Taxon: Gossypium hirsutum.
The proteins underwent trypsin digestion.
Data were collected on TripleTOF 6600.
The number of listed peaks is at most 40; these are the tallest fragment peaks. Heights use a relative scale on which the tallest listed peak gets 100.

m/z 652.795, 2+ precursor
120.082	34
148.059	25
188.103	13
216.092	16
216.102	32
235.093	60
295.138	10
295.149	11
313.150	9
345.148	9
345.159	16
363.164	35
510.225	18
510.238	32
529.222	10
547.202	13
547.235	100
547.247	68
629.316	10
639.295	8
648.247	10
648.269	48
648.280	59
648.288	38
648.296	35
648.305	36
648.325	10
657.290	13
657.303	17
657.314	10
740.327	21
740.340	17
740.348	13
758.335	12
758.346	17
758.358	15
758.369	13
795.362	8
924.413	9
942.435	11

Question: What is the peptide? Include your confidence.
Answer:
#1 NTFFFTPSQSE	very strong, 99%

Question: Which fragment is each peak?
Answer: 120.082 (Imm-F); 148.059 (y1); 188.103 (a2); 216.102 (b2); 235.093 (y2); 295.138 (int(PSQ-H2O)); 313.150 (int(PSQ)); 345.159 (b3-H2O); 363.164 (b3); 510.238 (b4); 529.222 (y5-H2O); 547.235 (y5); 639.295 (b5-H2O); 648.280 (y6); 657.303 (b5); 740.340 (b6-H2O); 758.346 (b6); 795.362 (y7); 924.413 (b8-H2O); 942.435 (b8)

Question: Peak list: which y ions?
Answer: y1, y2, y5, y6 and y7.

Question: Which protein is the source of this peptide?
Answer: Legumin A (LEGA, P09802), residues 494 to 504; the same sequence is also encoded elsewhere (other genes: 1).

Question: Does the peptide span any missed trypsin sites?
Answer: None.

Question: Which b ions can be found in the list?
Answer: b2, b3, b4, b5, b6 and b8.